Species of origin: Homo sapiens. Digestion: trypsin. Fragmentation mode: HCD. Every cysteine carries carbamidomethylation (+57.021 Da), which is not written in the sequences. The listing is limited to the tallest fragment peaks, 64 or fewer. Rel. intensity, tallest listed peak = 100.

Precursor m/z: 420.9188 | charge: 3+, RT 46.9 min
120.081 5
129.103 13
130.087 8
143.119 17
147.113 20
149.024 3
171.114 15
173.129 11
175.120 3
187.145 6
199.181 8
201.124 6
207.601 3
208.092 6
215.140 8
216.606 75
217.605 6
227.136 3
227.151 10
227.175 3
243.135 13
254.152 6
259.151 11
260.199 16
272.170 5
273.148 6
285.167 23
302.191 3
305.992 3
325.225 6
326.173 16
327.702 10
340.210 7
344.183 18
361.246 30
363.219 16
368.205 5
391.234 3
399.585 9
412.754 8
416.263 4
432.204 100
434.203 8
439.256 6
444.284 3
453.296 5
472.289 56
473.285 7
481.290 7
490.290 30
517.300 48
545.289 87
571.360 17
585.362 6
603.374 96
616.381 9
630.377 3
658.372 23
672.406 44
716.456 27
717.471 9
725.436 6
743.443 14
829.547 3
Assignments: 147.11 is y(1), 260.20 is y(2), 361.25 is y(3), 490.29 is y(4), 603.37 is y(5), 302.19 is y(5)^2, 716.46 is y(6), 829.55 is y(7), 285.17 is b(2), 432.20 is b(3), 216.61 is b(3)^2, 545.29 is b(4), 273.15 is b(4)^2, 658.37 is b(5), 129.10 is y(1)-H2O, 130.09 is y(1)-NH3, 585.36 is y(5)-H2O, 368.21 is b(3)-CH4SO, 207.60 is b(3)-H2O^2, 208.09 is b(3)-NH3^2, 481.29 is b(4)-CH4SO, 630.38 is a(5), 399.59 is parent-CH4SO^3, 187.15 is TL-CO internal, 199.18 is LL-CO internal, 215.14 is TL internal, 227.18 is LL internal, 243.14 is LE internal, 326.17 is LET-H2O internal, 344.18 is LET internal
Peptide call: RQM(ox)LLLETLK
Certainty: 99%
Calculated mass: 1259.7271 Da
Mass error: +5.9 ppm
Cleavages seen: 8 of 9
Protein's organism: Homo sapiens
Neutral mass: 1259.735 Da
Residues whose order the peaks leave open: R1-Q2